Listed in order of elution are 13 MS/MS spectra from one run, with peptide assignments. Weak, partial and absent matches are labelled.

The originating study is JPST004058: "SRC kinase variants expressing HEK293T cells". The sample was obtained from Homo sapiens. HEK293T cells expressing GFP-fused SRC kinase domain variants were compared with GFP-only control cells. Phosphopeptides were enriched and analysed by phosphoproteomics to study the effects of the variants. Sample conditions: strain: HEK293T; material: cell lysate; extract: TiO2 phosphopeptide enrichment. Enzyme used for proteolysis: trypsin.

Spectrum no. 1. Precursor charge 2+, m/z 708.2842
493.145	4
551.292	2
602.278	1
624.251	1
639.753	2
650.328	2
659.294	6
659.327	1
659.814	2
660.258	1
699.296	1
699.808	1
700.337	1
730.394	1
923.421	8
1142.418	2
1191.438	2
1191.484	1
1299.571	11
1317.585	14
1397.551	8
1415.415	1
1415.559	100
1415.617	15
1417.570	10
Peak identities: 923.421 y8, 1191.484 y10 +ST(+79.97), 639.753 y11²⁺ +S, 493.145 b4, 659.294 prec-H3PO4²⁺, 1415.559 prec
Best match: HSST(+79.97)PNSSEFSR
P(correct): 40%
Could also be: HSS(+79.97)TPNSSEFSR (30%); HS(+79.97)STPNSSEFSR (15%)
The fragments leave the site open.

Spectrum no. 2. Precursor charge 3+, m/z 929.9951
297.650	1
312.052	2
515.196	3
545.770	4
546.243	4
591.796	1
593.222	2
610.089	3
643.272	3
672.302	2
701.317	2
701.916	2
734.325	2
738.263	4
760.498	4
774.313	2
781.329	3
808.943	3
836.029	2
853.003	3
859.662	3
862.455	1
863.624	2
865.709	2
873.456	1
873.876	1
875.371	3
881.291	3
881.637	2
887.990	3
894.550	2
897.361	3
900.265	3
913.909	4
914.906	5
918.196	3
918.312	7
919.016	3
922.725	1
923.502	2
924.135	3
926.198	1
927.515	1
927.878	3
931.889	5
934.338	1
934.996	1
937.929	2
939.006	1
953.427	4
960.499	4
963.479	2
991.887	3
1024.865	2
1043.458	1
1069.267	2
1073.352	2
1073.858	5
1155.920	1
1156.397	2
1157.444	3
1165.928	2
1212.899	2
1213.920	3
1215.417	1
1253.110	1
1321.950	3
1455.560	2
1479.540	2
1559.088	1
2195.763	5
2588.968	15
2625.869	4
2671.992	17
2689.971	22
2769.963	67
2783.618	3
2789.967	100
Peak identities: 515.196 y4, 643.272 y5 +Q, 953.427 y9, 701.317 y13²⁺, 873.876 y16²⁺ +EES, 2195.763 y19 +S(+79.97)S(+79.97)D, 1212.899 y21²⁺ +ND, 808.943 y21³⁺, 593.222 b5, 1073.352 b19²⁺, 1073.858 b19²⁺ isotope
Best match: EAYNDS(+79.97)S(+79.97)DEESSSHHGPGVQC(+57.02)AHQ
P(correct): 55%
Could also be: EAYNDS(+79.97)SDEES(+79.97)SSHHGPGVQC(+57.02)AHQ (10%); EAYNDSS(+79.97)DEES(+79.97)SSHHGPGVQC(+57.02)AHQ (5%)
The fragments leave the site open.

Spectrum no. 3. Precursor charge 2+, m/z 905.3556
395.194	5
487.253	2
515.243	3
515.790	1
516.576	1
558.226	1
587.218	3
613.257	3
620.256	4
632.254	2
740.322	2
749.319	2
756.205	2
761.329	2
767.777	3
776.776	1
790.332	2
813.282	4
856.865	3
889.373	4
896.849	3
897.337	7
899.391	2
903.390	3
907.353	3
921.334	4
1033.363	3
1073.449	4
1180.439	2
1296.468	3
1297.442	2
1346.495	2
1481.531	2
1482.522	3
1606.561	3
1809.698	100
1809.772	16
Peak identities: 921.334 y8, 1180.439 y10 +MQ, 1481.531 y13 +GED, 776.776 y14²⁺ +A, 515.243 b6, 761.329 b8 +DM, 889.373 b9 +Q, 1606.561 b15, 587.218 y5-H2O, 767.777 y14-H2O²⁺, 1346.495 b14-NH3, 487.253 a6, 896.849 prec-NH3²⁺, 1809.698 prec, 1482.522 y13 isotope
Best match: TGVAGEDMQDNSGTY(+79.97)GK
P(correct): 75%
Could also be: TGVAGEDMQDNS(+79.97)GTYGK (10%); TGVAGEDMQDNSGT(+79.97)YGK (5%)
The fragments leave the site open.

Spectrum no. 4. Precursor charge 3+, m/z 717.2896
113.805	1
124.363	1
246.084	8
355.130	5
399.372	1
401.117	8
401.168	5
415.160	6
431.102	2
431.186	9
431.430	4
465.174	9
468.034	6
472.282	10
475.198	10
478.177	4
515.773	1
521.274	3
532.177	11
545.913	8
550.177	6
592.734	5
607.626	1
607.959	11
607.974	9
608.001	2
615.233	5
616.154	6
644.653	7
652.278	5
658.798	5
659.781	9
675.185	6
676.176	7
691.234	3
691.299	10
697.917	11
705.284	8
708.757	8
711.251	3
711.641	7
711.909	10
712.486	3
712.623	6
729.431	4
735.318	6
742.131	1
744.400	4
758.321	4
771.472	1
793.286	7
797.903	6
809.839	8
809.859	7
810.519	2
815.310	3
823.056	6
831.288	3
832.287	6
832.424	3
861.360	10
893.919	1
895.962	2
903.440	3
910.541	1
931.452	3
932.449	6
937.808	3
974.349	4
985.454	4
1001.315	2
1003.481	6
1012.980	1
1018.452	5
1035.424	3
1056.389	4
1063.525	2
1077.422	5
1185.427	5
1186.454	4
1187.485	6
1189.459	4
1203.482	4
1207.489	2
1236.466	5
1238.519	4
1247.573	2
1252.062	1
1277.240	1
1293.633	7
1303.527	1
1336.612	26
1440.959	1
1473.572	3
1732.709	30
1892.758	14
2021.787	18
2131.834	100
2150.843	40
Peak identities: 521.274 y5, 861.360 y7 +PY(+79.97), 431.186 y7²⁺, 1077.422 y9 +ES, 809.839 y13²⁺, 1732.709 y14 +N, 1892.758 y15 +C(+57.02), 2021.787 y16 +E, 532.177 b4, 815.310 b12²⁺, 1187.485 y10-H2O, 401.117 b3-NH3, 675.185 b5-NH3, 831.288 b6-NH3, 1056.389 b8-NH3, 1185.427 b9-NH3, 592.734 b9-H2O²⁺
Best match: QEC(+57.02)NC(+57.02)RPQESPY(+79.97)VSGMK
P(correct): 90%
Bond coverage: 7 of 16

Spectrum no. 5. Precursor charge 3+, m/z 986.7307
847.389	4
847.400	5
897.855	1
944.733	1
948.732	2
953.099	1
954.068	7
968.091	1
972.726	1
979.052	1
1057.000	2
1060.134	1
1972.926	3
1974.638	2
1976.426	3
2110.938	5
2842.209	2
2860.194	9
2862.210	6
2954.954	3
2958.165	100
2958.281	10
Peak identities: nothing assigned
Best match: no peptide assigned

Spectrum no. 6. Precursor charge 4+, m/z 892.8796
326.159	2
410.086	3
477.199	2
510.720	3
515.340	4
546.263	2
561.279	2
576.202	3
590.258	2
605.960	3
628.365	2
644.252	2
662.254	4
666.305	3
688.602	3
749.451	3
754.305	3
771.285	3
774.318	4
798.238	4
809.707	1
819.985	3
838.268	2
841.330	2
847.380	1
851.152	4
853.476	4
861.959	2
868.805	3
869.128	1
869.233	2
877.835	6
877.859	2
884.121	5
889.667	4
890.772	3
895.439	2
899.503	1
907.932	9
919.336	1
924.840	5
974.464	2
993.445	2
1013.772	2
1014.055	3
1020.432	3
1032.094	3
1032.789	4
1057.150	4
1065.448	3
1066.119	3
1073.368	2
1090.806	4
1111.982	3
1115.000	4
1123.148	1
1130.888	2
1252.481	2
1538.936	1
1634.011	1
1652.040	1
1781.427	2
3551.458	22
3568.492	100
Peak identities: 515.340 y4, 907.932 y16²⁺, 576.202 b12²⁺, 662.254 b14²⁺ +AT, 877.835 b18²⁺, 1115.000 y20-NH3²⁺, 3568.492 prec
Best match: S(+79.97)DTATGGESAGHATSSQEPSGC(+57.02)SDQRPAEDLNIR
P(correct): 25%
Could also be: SDTATGGES(+79.97)AGHATSSQEPSGC(+57.02)SDQRPAEDLNIR (10%); SDT(+79.97)ATGGESAGHATSSQEPSGC(+57.02)SDQRPAEDLNIR (10%); SDTAT(+79.97)GGESAGHATSSQEPSGC(+57.02)SDQRPAEDLNIR (10%)
The fragments leave the site open.

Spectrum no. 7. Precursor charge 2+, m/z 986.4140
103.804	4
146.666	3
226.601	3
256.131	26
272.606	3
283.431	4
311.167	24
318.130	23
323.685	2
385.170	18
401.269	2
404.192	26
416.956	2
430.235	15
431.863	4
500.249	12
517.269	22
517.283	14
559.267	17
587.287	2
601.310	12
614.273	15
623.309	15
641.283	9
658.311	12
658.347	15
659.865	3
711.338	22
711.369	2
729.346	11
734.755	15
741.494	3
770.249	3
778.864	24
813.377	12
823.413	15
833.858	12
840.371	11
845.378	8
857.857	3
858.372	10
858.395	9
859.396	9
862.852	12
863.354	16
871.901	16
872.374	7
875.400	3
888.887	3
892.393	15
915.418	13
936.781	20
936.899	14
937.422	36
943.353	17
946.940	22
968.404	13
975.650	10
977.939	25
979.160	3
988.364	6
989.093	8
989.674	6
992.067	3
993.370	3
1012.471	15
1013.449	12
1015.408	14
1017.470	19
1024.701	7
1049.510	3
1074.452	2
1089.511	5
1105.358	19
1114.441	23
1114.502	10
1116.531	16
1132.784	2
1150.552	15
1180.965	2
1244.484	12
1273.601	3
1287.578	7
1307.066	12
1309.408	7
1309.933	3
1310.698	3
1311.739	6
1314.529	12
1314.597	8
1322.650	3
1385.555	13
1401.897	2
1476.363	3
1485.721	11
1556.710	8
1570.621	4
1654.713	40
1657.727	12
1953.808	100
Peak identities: 404.192 y3 +DNR, 517.269 y4 +L, 1114.441 y9, 1314.529 y11 +AE, 1385.555 y12 +A, 1654.713 y15 +PAT, 318.130 b3 +TES, 658.311 b7, 729.346 b8 +A, 858.395 b9 +E, 500.249 y4-NH3, 915.418 y8-H3PO4, 1287.578 y12-H3PO4, 1556.710 y15-H3PO4, 778.864 y15-H3PO4²⁺, 862.852 y16-NH3²⁺, 711.338 b8-H2O, 840.371 b9-H2O, 1012.471 b11-H2O, 937.422 prec-H3PO4²⁺, 256.131 int(SPA), 859.396 b9 isotope, 863.354 y16-NH3²⁺ isotope
Best match: TESPATAAETAS(+79.97)EELDNR
P(correct): 85%
Bond coverage: 7 of 17

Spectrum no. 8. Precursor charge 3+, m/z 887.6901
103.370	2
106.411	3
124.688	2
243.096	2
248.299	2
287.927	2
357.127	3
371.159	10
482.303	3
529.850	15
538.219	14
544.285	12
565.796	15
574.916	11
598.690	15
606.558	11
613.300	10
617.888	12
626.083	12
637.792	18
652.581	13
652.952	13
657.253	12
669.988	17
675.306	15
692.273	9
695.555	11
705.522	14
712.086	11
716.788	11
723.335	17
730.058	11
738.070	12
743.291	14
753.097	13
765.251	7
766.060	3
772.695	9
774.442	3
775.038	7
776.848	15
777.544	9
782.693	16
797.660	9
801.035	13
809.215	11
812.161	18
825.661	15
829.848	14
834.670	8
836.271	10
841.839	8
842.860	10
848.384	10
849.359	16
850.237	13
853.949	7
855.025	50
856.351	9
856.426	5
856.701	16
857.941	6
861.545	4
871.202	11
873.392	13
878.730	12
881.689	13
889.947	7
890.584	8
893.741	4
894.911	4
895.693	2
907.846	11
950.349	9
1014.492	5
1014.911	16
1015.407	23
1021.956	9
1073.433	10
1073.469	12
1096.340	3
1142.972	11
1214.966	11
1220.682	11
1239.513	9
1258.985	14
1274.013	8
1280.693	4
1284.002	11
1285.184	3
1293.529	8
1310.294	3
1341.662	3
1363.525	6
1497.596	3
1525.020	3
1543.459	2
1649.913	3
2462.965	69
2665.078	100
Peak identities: 692.273 y6, 950.349 y8 +EE, 1363.525 y12, 1014.911 y17²⁺, 2462.965 y21, 371.159 b4, 848.384 b8, 856.351 b15²⁺, 1274.013 y22-NH3²⁺, 855.025 prec-H3PO4³⁺, 881.689 prec-H2O³⁺, 1015.407 y17²⁺ isotope
Best match: PTGDFDSKPS(+79.97)WADQVEEEGEDDK
P(correct): 85%
Bond coverage: 7 of 22

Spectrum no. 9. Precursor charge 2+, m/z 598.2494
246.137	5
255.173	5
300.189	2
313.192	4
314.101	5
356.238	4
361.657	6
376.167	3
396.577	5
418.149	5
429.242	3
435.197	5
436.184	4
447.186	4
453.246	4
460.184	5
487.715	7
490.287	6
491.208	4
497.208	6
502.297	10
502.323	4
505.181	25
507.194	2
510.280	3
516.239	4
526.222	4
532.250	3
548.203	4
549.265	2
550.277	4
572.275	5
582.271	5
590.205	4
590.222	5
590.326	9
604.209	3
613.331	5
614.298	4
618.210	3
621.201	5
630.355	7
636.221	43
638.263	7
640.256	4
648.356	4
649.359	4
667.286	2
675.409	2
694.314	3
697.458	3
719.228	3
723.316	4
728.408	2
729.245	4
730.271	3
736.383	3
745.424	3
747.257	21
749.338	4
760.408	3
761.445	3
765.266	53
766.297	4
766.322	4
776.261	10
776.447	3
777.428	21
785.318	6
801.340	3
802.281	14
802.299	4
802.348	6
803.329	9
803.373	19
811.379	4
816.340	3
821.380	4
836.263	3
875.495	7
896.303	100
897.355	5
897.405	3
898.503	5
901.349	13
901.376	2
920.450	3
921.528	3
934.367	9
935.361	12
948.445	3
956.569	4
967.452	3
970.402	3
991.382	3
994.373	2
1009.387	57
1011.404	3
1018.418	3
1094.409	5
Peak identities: 418.149 y2 +Y(+79.97)R, 505.181 y3 +S, 636.221 y4 +M, 765.266 y5 +E, 896.303 y6 +M, 1009.387 y7 +L, 300.189 b3 +SVL, 618.210 y4-H2O, 747.257 y5-H2O, 991.382 y7-H2O, 549.265 prec-H3PO4²⁺
Best match: SVLMEMSY(+79.97)R
P(correct): 99%
Bond coverage: 6 of 8

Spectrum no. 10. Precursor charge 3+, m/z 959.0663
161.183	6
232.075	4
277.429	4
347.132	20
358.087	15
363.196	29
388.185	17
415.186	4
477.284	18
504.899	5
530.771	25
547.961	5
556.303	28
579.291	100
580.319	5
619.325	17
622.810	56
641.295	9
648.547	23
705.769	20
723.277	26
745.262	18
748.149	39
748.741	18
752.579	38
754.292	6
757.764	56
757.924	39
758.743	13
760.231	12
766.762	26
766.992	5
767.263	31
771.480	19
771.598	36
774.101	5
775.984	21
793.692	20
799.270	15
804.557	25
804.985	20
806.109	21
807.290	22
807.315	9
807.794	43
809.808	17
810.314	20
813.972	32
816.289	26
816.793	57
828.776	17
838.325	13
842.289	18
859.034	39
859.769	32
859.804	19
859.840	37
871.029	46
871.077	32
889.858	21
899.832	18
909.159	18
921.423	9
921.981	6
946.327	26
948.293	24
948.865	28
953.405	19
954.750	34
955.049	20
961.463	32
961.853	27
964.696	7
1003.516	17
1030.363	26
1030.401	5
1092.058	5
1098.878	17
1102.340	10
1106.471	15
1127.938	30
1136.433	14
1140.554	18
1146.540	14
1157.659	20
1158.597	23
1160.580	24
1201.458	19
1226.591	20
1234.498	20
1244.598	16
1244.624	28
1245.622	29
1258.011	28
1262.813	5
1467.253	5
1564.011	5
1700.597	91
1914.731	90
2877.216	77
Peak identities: 961.463 y8, 530.771 y9²⁺ +V, 579.291 y10²⁺ +P, 1244.624 y11 +S, 622.810 y11²⁺, 766.762 b12²⁺, 816.289 b13²⁺ +V, 859.804 b14²⁺ +S, 1914.731 b16 +PV, 1136.433 b19²⁺ +NEN, 1140.554 y10-NH3, 1226.591 y11-H2O, 757.764 b12-H2O²⁺, 807.290 b13-H2O²⁺, 807.794 b13-NH3²⁺, 1700.597 b14-H2O, 899.832 b15-NH3²⁺, 948.865 b16-H2O²⁺, 1127.938 b19-NH3²⁺, 953.405 prec-NH3³⁺, 388.185 int(NSVS), 767.263 b12²⁺ isotope, 1245.622 y11 isotope
Best match: DSGQWHY(+79.97)FDDNSVSPVNENQIESK
P(correct): 90%
Bond coverage: 6 of 23

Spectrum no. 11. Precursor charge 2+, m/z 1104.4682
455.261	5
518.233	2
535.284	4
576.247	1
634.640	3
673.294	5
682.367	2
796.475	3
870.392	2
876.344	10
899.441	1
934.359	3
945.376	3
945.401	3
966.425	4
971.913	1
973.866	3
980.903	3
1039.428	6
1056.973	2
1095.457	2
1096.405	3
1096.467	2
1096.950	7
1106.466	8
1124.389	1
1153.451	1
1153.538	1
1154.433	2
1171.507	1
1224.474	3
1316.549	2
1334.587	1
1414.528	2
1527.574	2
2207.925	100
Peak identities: 576.247 y4, 673.294 y5 +P, 1153.451 y9, 1224.474 y10 +A, 1527.574 y13 +DGM, 934.359 y16²⁺ +NPE, 455.261 b4, 1039.428 y18-NH3²⁺, 535.284 b5-NH3, 966.425 b9-H2O, 1316.549 b12-NH3, 1095.457 prec-H2O²⁺, 2207.925 prec
Best match: LNINPEDGMADYSDPSY(+79.97)VK
P(correct): 75%
Could also be: LNINPEDGMADYSDPS(+79.97)YVK (15%)
The fragments leave the site open.

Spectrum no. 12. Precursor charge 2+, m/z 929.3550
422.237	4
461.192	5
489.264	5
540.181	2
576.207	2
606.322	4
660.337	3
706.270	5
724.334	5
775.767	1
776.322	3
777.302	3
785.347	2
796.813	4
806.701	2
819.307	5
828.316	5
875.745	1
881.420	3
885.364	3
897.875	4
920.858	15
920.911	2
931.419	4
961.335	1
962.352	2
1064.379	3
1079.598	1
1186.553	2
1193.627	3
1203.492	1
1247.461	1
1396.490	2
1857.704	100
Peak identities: 576.207 y4, 776.322 y6 +SL, 1247.461 y9 +IY(+79.97)D, 828.316 y13²⁺, 724.334 b7, 819.307 y13-H2O²⁺, 660.337 b7-CH4SO, 1064.379 b9-H2O, 1857.704 prec
Best match: TTGFGM(+15.99)IY(+79.97)DSLDY(+79.97)AK
P(correct): 85%
Bond coverage: 5 of 14

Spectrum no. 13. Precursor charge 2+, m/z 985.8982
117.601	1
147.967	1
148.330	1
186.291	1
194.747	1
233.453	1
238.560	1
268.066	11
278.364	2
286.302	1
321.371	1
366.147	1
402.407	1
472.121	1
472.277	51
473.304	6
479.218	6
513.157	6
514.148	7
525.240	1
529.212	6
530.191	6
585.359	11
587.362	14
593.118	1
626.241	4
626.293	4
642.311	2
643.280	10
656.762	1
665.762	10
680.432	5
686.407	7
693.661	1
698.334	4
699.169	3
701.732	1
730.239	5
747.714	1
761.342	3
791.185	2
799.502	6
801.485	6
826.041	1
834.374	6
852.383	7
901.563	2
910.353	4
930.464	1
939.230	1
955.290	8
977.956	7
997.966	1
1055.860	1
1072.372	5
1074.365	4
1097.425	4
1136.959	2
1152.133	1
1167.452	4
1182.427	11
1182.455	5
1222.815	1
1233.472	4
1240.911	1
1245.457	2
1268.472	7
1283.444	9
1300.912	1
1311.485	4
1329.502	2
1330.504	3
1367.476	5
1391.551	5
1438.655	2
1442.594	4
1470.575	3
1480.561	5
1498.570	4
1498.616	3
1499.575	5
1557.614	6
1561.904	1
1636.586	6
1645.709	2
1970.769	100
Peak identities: 852.383 y7, 1182.427 y9 +SY(+79.97), 1329.502 y10 +F, 1442.594 y11 +L, 1557.614 y12 +D, 1636.586 b12, 834.374 y7-H2O, 1311.485 y10-H2O, 1970.769 prec, 1330.504 y10 isotope
Best match: YYSDLFSY(+79.97)C(+57.02)DIESTK
P(correct): 75%
Could also be: YYSDLFSYC(+57.02)DIES(+79.97)TK (5%)
The fragments leave the site open.